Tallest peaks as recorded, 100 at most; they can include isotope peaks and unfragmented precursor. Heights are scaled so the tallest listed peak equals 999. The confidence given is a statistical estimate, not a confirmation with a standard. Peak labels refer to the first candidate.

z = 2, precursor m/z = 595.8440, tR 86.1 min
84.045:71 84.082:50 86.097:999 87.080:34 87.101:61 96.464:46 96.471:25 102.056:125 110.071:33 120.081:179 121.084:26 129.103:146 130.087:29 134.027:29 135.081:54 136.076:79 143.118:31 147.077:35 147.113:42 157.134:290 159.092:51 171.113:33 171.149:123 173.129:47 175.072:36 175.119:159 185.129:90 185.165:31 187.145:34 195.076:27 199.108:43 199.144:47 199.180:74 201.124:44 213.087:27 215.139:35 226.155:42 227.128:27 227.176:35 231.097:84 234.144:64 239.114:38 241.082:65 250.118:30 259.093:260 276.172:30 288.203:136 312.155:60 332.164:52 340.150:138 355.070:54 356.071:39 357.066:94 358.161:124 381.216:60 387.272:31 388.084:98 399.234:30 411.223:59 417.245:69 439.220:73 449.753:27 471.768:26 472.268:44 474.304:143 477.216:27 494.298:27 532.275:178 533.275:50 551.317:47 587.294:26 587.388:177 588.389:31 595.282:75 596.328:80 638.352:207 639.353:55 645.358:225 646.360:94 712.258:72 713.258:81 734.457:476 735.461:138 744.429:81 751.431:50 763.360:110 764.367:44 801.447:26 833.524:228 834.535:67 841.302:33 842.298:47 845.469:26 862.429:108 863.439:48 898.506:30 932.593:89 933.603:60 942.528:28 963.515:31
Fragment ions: 175.119 [y1 +R]; 288.203 [y2 +I]; 387.272 [y3 +V]; 474.304 [y4 +S]; 587.388 [y5 +L]; 734.457 [y6 +F]; 833.524 [y7 +V]; 932.593 [y8 +V]; 259.093 [b2 +EE]; 358.161 [b3 +V]; 241.082 [b2-H2O]; 340.150 [b3-H2O]; 439.220 [b4-H2O]; 102.056 [a1]; 231.097 [a2]; 171.149 [VV-CO internal]; 173.129 [LS-CO internal]; 199.144 [VV internal]; 201.124 [LS internal]; 84.045 [Imm-E-H2O]; 86.097 [Imm-L/I]; 120.081 [Imm-F]; 87.101 [Imm-L/I M+1]; 121.084 [Imm-F M+1]; 588.389 [y5 M+1]; 735.461 [y6 M+1]; 933.603 [y8 M+1]
Candidate: EEVVFLSVIR [high, 99%]
PTMs: none
Calculated mass: 1189.6707 Da
Precursor error: +2.3 ppm
Explained intensity: 49%
Bond coverage: 8 of 9
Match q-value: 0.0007
Organism: Pristionchus pacificus
Order not shown by the fragments: none

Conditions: The study's record names Caenorhabditis briggsae and Pristionchus pacificus. Sample details: material: whole animals (gravid adults); genotype: wild type; treatment: IgG control (rabbit IgG); time: adult; extract: immunoprecipitation. Proteins were digested with trypsin. Setup: Q Exactive Plus, HCD.